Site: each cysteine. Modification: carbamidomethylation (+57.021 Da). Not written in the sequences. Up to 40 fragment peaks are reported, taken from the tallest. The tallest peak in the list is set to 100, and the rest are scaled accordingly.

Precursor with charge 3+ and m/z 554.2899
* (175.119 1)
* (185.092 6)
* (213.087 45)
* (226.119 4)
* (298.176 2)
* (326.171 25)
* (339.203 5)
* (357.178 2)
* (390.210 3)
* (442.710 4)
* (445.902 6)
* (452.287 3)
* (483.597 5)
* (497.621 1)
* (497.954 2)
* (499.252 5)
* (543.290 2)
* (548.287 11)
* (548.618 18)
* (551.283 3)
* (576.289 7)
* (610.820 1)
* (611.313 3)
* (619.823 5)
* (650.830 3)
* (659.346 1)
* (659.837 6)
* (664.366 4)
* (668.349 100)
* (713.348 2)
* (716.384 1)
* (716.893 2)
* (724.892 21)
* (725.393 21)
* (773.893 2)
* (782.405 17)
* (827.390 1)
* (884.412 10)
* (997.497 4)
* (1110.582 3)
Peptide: PDLPQLIGNHWQSR, high
Mods: none
Theoretical neutral mass: 1659.8481 Da
Residues whose order the peaks leave open: Q12-S13
Annotated peaks: y1 = 175.12; a2 = 185.09; b2 = 213.09; internal PQ = 226.12; a3 = 298.18; b3 = 326.17; internal LPQ = 339.20; y5^2+ = 357.18; y3 = 390.21; y7^2+ = 442.71; y11^3+ = 445.90; internal LPQL = 452.29; y12^3+ = 483.60; y8^2+ = 499.25; b10^2+ = 543.29; parent-H2O^3+ = 548.29; parent-NH3^3+ = 548.62; b5 = 551.28; y4 = 576.29; y10-H2O^2+ = 610.82; y10-NH3^2+ = 611.31; y10^2+ = 619.82; y11-H2O^2+ = 659.35; y11-NH3^2+ = 659.84; b6 = 664.37; y11^2+ = 668.35; y5 = 713.35; y12-NH3^2+ = 716.38; y12^2+ = 724.89; y12^2+ isotope = 725.39; y13-NH3^2+ = 773.89; y13^2+ = 782.41; y6 = 827.39; y7 = 884.41; y8 = 997.50; y9 = 1110.58

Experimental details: The sample: run type: standard. These are HCD spectra. The peptides are synthetic standards.